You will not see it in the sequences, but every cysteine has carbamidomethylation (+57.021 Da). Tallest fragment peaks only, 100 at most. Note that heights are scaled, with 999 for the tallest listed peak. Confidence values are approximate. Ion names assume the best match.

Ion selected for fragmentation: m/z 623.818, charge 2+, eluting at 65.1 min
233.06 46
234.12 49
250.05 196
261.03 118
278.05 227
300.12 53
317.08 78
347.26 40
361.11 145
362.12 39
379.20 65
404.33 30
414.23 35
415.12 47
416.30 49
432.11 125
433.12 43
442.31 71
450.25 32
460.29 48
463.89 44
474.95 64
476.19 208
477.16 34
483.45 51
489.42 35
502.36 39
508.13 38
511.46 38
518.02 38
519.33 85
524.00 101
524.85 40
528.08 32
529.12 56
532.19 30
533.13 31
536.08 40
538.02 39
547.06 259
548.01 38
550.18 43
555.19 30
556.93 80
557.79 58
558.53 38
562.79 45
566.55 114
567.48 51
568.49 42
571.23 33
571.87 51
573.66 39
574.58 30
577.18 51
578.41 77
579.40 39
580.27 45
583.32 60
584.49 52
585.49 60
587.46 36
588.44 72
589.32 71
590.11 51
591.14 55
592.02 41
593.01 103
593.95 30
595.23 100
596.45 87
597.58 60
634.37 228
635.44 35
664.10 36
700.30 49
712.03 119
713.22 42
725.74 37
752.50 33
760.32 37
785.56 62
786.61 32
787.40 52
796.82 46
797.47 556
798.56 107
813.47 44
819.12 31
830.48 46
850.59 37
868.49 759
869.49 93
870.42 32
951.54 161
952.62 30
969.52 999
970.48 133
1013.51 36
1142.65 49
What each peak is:
234.12,y2
347.26,y3
460.29,y4
634.37,y6
797.47,y7
868.49,y8
969.52,y9
278.05,b2
379.20,b3
450.25,b4
700.30,b6
787.40,b7
1013.51,b9
442.31,y4-H2O
951.54,y9-H2O
261.03,b2-NH3
361.11,b3-H2O
432.11,b4-H2O
595.23,b5-H2O
250.05,a2
635.44,y6 isotope
798.56,y7 isotope
869.49,y8 isotope
952.62,y9-H2O isotope
970.48,y9 isotope
Leading candidate: NYTAYSSILSK [99%]
Modifications: none | Formula: C56H87N13O19 | Theoretical neutral mass: 1245.6241 Da | Intensity explained: 52% | Bonds covered: 8 of 10 | Species: Mesomycoplasma hyopneumoniae | Precursor neutral mass: 1245.621 Da | Residues the ladder does not order: N1-Y2, S10-K11

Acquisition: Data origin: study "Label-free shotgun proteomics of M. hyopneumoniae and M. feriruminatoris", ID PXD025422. Species in the dataset: Mesomycoplasma hyopneumoniae 232 and Mycoplasma feriruminatoris. Sample conditions: strain: 232; material: cells; medium: Hayflick medium without glucose with 0.5% sodium pyruvate; time: 48 h growth. Protease used: trypsin. Measured on LTQ Orbitrap Velos (CID). Low-resolution MS/MS; allow 0.5 m/z on fragment masses.